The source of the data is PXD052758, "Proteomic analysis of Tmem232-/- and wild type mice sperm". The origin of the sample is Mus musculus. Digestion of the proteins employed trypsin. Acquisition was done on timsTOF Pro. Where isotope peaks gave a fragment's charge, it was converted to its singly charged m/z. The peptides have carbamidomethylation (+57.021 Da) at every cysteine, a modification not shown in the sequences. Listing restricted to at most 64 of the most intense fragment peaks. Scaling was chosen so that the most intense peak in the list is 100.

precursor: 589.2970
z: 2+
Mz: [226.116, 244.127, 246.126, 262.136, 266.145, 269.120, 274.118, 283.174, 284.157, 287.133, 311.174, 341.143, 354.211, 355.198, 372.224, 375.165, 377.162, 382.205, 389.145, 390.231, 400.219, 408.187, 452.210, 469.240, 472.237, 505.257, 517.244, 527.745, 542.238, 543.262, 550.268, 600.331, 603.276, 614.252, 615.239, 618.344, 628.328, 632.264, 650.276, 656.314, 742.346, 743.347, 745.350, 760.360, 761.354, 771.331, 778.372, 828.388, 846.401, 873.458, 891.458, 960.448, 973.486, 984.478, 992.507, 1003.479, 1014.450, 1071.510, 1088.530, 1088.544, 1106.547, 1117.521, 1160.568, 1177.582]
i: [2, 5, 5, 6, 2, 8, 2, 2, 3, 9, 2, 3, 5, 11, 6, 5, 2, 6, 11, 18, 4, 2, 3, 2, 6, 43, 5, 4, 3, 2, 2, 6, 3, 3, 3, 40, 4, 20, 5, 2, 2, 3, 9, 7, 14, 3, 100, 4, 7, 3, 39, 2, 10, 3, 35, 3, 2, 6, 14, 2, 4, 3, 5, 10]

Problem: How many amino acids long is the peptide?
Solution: Length: 10 residues.

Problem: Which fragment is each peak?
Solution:
* 244.127 = y2-H2O
* 262.136 = y2
* 269.120 = b3-H2O
* 287.133 = b3
* 372.224 = y3-H2O
* 375.165 = int. TLC
* 382.205 = b4-H2O
* 389.145 = int. CID
* 390.231 = y3
* 400.219 = b4
* 472.237 = int. IDKD
* 505.257 = y4
* 517.244 = int. CIDK
* 542.238 = b5-H2O
* 600.331 = y5-H2O
* 618.344 = y5
* 656.314 = b6-NH3
* 760.360 = y6-H2O
* 761.354 = y6-NH3
* 771.331 = b7-NH3
* 778.372 = y6
* 873.458 = y7-H2O
* 891.458 = y7
* 992.507 = y8
* 1014.450 = b9-NH3
* 1088.544 = y9-H2O
* 1106.547 = y9
* 1177.582 = precursor

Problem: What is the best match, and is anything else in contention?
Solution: ANTLCIDKDK (secure)